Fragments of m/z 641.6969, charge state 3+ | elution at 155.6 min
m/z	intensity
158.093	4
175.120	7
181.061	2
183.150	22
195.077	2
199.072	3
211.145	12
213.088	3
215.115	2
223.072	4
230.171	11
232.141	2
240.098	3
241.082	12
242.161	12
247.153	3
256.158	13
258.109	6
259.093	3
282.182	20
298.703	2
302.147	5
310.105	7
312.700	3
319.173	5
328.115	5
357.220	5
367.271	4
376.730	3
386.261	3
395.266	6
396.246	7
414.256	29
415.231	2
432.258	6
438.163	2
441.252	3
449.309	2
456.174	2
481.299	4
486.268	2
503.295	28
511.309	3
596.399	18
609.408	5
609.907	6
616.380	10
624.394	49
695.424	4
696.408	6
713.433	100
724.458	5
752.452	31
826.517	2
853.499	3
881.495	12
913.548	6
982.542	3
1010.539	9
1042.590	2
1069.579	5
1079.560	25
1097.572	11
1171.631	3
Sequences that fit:
1) [TMT6plex]-PSPIQEESIPIALSGR	almost certain
Chemical formula: C82[13C]4H144N21[15N]O27
Calculated monoisotopic mass: 1922.0676 Da
Share of listed intensity explained: 85%
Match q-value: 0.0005
Source protein: Probable ATP-dependent RNA helicase DDX6 (DDX6, P26196)
Residues: 119-134
Species: Homo sapiens
Precursor neutral mass: 1922.069 Da
Explained peaks: [(158.09, "y1-NH3+"), (175.12, "y1+"), (183.15, "int PI-CO"), (211.15, "int PI"), (215.12, "y2-NH3+"), (230.17, "cleaved tag"), (232.14, "y2+"), (240.10, "int QE-H2O"), (241.08, "int EE-H2O"), (258.11, "int QE"), (259.09, "int EE"), (282.18, "int PIA"), (302.15, "y3-NH3+"), (319.17, "y3+"), (357.22, "y7++"), (386.26, "a2+"), (395.27, "int IPIA"), (396.25, "b2-H2O+"), (414.26, "b2+"), (415.23, "y4-NH3+"), (432.26, "y4+"), (486.27, "y5-NH3+"), (503.30, "y5+"), (511.31, "b3+"), (596.40, "a4+"), (616.38, "y6+"), (624.39, "b4+"), (695.42, "y7-H2O+"), (696.41, "y7-NH3+"), (713.43, "y7+"), (724.46, "a5+"), (752.45, "b5+"), (826.52, "y8+"), (853.50, "a6+"), (881.50, "b6+"), (913.55, "y9+"), (982.54, "a7+"), (1010.54, "b7+"), (1042.59, "y10+"), (1069.58, "a8+"), (1079.56, "b8-H2O+"), (1097.57, "b8+"), (1171.63, "y11+")]

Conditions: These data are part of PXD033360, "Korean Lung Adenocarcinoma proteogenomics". organism=Homo sapiens. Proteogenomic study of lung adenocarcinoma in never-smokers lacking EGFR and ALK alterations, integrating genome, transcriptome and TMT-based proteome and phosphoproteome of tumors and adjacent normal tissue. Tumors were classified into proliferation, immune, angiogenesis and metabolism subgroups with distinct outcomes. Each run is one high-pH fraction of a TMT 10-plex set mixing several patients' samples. Recorded for this sample: material: lung tissue; clinical group: never-smoker lung adenocarcinoma without EGFR or ALK alteration; extract: tryptic peptides, high-pH reversed-phase fraction, global proteome; fraction: 12. The proteins were cleaved with trypsin. Measured on Q Exactive (HCD).